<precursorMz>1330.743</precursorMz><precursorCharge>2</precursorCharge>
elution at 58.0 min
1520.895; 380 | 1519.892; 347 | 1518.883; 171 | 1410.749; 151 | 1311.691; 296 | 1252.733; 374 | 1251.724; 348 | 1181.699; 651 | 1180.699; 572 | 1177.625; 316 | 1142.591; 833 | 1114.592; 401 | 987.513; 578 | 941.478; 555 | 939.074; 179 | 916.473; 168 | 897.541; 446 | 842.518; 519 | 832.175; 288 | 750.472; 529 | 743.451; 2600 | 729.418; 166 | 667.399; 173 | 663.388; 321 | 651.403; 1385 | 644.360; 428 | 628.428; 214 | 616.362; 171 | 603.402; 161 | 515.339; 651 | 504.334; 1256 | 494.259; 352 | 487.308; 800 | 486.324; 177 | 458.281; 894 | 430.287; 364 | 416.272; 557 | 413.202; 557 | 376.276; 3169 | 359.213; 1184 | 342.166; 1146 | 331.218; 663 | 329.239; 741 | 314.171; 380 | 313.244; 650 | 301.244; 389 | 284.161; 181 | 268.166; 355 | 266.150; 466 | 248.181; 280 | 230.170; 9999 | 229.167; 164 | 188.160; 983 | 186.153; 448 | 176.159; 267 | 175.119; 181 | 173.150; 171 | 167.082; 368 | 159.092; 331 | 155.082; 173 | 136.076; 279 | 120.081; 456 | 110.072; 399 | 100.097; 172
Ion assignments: {"y1": 376.276, "y2": 504.334, "y3": 651.403, "y4": 750.472, "y5": 897.541, "y8": 1180.699, "y9": 1251.724, "y12": 1518.883, "b3": 342.166, "b4": 413.202, "b8": 1142.591, "y2-H2O": 486.324, "y2-NH3": 487.308, "a3": 314.171, "a8": 1114.592, "PSV-H2O internal": 266.150, "PAV internal": 268.166, "PSV internal": 284.161, "immonium F": 120.081, "whole tag": 230.170, "y8 isotope": 1181.699, "y9 isotope": 1252.733}
First choice: (ac)-ADLANEEK(tmt)PAVAPSVFVFQK(tmt)
Probability: 0.99
Molecular formula: C117[13C]8H196N26[15N]2O35 | Share of listed intensity explained: 57% | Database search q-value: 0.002

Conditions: Source species: Mus musculus. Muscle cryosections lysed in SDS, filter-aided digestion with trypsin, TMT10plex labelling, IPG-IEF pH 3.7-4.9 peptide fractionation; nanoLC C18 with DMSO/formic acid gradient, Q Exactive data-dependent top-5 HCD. Conditions of this sample: strain: C57BL/6 background; material: tibialis anterior muscle; health: mixed: healthy and Duchenne muscular dystrophy models; time: 16 weeks of age; multiplexed genotypes: wild type, mdx, mdx52 (3 mice each); fraction: IEF fraction 26. Digestion enzyme: trypsin. Run on Q Exactive, fragmented with HCD.